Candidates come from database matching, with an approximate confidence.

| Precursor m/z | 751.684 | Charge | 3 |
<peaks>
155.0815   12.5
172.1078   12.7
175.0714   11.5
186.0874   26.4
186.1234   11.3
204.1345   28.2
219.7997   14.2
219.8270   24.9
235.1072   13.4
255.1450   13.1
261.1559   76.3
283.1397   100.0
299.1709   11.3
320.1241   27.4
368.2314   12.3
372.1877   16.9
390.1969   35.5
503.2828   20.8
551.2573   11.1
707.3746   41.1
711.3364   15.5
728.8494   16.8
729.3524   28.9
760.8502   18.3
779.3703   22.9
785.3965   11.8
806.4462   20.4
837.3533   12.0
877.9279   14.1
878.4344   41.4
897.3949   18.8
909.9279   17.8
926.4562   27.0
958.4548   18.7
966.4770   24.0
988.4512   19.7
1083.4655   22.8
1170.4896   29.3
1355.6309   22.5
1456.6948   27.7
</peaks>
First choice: unidentified
Neutral mass: 2252.030 Da

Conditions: Derived from Plasmodium falciparum 3D7. The protease here was trypsin. Run on Q Exactive HF, fragmented with HCD.